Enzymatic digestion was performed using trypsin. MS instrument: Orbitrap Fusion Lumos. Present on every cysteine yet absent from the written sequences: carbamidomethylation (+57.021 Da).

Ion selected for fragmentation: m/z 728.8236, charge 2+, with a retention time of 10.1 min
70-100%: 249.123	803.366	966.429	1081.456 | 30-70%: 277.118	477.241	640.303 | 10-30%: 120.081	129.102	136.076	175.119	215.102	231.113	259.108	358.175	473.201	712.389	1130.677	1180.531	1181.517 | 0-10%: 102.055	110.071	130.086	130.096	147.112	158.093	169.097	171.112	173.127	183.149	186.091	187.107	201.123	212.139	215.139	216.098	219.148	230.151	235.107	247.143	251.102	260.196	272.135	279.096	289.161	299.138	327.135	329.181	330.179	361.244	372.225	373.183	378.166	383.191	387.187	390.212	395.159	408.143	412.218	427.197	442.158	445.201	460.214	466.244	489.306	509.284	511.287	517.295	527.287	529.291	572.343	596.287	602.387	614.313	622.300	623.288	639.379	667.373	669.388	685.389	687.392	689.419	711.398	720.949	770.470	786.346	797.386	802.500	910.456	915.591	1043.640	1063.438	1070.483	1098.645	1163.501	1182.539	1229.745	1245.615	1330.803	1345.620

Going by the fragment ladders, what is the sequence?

In neutral form, the 2+ precursor at m/z 728.8236 has a mass of 1455.633 Da.

y series, C-terminal residue first, counted from water plus a proton (19.018):
y1 175.119: +156.101 = R
y2 289.161: +114.042 = N
y3 390.212: +101.051 = T
y4 477.241: +87.029 = S
y5 640.303: +163.062 = Y
y6 803.366: +163.063 = Y
y7 966.429: +163.063 = Y
y8 1081.456: +115.027 = D
y9 1180.531: +99.075 = V
Step from the last y ion to MH+: 276.11 = a mass that would fit E + F

So far the sequence reads [276.11]VDYYYSTNR, with masses in place of the unread parts.

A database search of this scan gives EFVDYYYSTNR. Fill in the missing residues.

Gap 276.11 -> EF (276.111)
The whole peptide comes to 1455.631 Da, against 1455.633 measured.

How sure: very strong
Explained peaks: 175.119 [y(1)]; 289.161 [y(2)]; 390.212 [y(3)]; 477.241 [y(4)]; 640.303 [y(5)]; 803.366 [y(6)]; 966.429 [y(7)]; 1081.456 [y(8)]; 1180.531 [y(9)]; 277.118 [b(2)]; 158.093 [y(1)-NH3]; 272.135 [y(2)-NH3]; 373.183 [y(3)-NH3]; 460.214 [y(4)-NH3]; 786.346 [y(6)-NH3]; 1063.438 [y(8)-H2O]; 1163.501 [y(9)-NH3]; 259.108 [b(2)-H2O]; 358.175 [b(3)-H2O]; 473.201 [b(4)-H2O]; 102.055 [a(1)]; 249.123 [a(2)]; 187.107 [VD-CO internal]; 215.102 [VD internal]; 216.098 [TN internal]; 219.148 [FV-CO internal]; 247.143 [FV internal]; 251.102 [YS internal]; 279.096 [DY internal]; 299.138 [YY-CO internal]; 327.135 [YY internal]; 378.166 [VDY internal]; 442.158 [DYY internal]; 120.081 [imm(F)]; 136.076 [imm(Y)]